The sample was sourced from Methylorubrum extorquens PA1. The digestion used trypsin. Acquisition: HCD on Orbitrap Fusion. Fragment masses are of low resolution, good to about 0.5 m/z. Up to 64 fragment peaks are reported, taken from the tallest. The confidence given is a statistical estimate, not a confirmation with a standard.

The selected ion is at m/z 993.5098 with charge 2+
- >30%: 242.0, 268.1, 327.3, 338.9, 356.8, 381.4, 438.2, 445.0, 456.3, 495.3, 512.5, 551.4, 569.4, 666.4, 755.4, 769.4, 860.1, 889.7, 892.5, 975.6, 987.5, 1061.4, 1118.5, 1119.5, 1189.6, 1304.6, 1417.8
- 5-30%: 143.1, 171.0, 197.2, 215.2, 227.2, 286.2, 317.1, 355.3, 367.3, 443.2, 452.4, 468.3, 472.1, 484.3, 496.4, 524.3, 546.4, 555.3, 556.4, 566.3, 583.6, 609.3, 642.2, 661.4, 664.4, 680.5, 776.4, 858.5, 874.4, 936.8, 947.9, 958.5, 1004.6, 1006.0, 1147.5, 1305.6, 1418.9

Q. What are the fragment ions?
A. 317.1 = y3; 445.0 = y5; 546.4 = y6; 661.4 = y7; 776.4 = y8; 889.7 = y9; 1004.6 = y10; 1061.4 = y11; 1118.5 = y12; 1189.6 = y13; 1304.6 = y14; 1417.8 = y15; 171.0 = b2; 242.0 = b3; 355.3 = b4; 456.3 = b5; 569.4 = b6; 438.2 = b5-H2O; 551.4 = b6-H2O; 664.4 = b7-H2O; 143.1 = a2; 327.3 = a4; 1119.5 = y12 isotope; 1305.6 = y14 isotope; 1418.9 = y15 isotope

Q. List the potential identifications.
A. {"AVALTLLDAGGDLDDTGAAAR": 0.99}

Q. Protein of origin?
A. Cytidylate kinase (cmk, A0AAX3WPA6), residues 51 to 71.

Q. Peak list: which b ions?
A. b2, b3, b4, b5 and b6.